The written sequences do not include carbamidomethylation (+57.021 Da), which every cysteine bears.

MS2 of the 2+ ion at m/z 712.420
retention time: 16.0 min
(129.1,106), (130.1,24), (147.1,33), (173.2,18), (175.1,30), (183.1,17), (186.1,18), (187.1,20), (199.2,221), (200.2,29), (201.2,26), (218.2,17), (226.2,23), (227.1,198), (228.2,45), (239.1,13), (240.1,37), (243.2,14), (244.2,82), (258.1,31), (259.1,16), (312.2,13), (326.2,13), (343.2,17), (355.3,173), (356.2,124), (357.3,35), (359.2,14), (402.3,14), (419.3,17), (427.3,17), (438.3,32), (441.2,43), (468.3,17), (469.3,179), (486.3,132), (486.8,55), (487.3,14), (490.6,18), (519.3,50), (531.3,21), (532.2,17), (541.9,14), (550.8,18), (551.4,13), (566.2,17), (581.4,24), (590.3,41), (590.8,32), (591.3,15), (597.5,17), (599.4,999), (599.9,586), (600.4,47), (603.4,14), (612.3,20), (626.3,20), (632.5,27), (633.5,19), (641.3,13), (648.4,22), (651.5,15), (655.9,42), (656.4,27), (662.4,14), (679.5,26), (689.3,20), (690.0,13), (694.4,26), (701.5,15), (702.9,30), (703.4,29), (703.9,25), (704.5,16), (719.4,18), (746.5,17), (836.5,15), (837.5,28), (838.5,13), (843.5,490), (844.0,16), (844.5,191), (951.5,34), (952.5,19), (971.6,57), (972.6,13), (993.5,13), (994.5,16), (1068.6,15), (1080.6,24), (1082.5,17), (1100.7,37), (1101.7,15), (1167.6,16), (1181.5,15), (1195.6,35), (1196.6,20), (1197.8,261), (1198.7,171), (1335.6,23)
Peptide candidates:
#1 IIPEKPNIGSSIR | almost certain
Modifications: none | Formula: C63H110N18O19 | Calculated mass: 1422.8195 Da | Cleavages seen: 8 of 12 | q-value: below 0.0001 | Source protein: Biofilm-associated protein (Nmar_1399, A9A3N3) | Taxon: Nitrosopumilus maritimus
Peak annotations: y1 (175.1), a2 (199.2), b2 (227.1), y9++ (486.3), y5 (519.3), b5 (581.4), y11++ (599.4), y6 (632.5), y12++ (655.9), precursor-H2O++ (703.4), y8 (843.5), y9 (971.6), y9 iso1 (972.6), y10 (1100.7), y10 iso1 (1101.7), y11 (1197.8), y11 iso1 (1198.7)

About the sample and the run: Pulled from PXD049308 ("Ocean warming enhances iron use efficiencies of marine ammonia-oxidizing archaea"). The sample comes from Nitrosopumilus maritimus SCM1. Experimental condition: strain: SCM1; material: whole cells; medium: trace metal clean medium with 1 mM ammonia. The protein sample was treated with trypsin for digestion. The instrument in this experiment was Orbitrap Fusion. Fragment tolerance: 0.5 m/z.